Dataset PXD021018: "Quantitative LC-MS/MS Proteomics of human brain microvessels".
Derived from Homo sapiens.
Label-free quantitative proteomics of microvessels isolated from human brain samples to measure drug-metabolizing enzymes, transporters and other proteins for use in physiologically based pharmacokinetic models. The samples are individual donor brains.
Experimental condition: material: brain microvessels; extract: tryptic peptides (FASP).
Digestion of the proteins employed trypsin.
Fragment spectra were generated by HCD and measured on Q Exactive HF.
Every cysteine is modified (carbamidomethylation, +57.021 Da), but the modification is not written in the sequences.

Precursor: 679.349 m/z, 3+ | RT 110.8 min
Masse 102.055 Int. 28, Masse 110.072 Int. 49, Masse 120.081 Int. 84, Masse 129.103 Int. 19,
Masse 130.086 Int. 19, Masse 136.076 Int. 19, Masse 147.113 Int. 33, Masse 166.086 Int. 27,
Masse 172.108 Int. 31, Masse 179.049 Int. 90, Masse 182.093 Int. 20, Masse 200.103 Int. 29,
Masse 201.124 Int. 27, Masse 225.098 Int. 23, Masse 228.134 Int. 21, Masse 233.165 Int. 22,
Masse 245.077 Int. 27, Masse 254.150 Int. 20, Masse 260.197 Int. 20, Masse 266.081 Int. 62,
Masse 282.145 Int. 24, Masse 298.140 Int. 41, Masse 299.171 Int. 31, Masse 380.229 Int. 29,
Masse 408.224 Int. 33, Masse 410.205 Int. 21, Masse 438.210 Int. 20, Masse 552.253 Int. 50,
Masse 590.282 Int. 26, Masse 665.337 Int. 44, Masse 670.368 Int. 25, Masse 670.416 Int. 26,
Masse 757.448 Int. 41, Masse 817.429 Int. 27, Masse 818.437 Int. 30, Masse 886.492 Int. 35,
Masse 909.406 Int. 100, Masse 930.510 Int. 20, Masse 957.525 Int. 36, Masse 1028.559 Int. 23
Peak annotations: 909.41 [b9] | 552.25 [b6] | 110.07 [imm. H] | 665.34 [b7] | 298.14 [internal PEA] | 757.45 [y7] | 957.53 [y9] | 886.49 [y8] | 147.11 [y1] | 102.06 [imm. E] | 670.42 [y6] | 1028.56 [y10] | 225.10 [b2] | 260.20 [y2] | 438.21 [b5] | 130.09 [y1-NH3] | 129.10 [y1-H2O]
Suggested sequence: SHGGVNIEDVAAESPEAIIK
How sure: near certain, 99%
Mods: none
Elemental formula: C87H142N24O32
Theoretical neutral mass: 2035.0222 Da
Explained intensity: 45%
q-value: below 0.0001
Taxon: Homo sapiens
Termini: one end was not made by the enzyme
Order taken from the database: S1-H2, G3-V5, E8-D9, P15-I18